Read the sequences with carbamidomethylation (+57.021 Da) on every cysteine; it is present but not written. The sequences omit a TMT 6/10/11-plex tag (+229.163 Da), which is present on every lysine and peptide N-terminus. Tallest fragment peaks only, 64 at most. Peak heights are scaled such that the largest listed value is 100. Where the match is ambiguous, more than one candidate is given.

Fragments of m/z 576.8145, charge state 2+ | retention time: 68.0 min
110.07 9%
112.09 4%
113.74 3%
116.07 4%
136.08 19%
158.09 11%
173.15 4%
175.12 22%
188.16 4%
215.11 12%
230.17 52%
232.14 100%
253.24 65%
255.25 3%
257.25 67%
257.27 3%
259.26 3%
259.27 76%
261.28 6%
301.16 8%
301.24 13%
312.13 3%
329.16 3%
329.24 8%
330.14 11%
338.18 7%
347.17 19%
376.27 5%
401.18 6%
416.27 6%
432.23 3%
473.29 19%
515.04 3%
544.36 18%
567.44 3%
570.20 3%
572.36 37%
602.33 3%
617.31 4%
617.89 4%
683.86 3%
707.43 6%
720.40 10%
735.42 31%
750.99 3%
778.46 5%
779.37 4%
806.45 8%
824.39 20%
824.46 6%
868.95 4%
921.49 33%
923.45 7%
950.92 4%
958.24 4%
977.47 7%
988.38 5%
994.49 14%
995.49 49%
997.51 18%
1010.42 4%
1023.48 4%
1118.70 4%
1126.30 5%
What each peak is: R-NH3 immonium = 112.09 | Y immonium = 136.08 | y(1)-NH3 = 158.09 | y(1) = 175.12 | y(2)-NH3 = 215.11 | intact tag = 230.17 | y(2) = 232.14 | a(1) = 301.24 | y(3)-H2O = 329.16 | b(1) = 329.24 | y(3)-NH3 = 330.14 | y(3) = 347.17 | y(4)-NH3 = 401.18 | b(2) = 416.27 | b(3) = 473.29 | a(4) = 544.36 | b(4) = 572.36 | a(5) = 707.43 | b(5) = 735.42 | a(6) = 778.46 | b(6) = 806.45 | y(8) = 824.39 | b(7) = 921.49
Best hit: VSGVYAN(+0.98)GR
Certainty: confident, 99%
Modified residues: deamidation on N7
Chemical formula: C47[13C]4H82N13[15N]O16
Precursor error: +0.6 ppm
Matched intensity: 51%
Cleavages seen: 8 of 8
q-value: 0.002
Protein: Fibrillin 1 (MGAL_10B036187, A0A8B6GUZ8)
Organism: Mytilus galloprovincialis
Precursor neutral mass: 1151.614 Da
Residues the ladder does not order: none

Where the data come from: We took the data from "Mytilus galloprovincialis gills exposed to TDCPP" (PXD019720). Sample: Mytilus galloprovincialis. Recorded for this sample: run type: fraction series; material: gills; mixed conditions: control, solvent control (acetone) and TDCPP 10 µg/L at 7 and 28 days; extract: high pH reversed-phase peptide fraction; fraction: fraction 3. Cleaved with trypsin. The instrument used was LTQ Orbitrap Elite.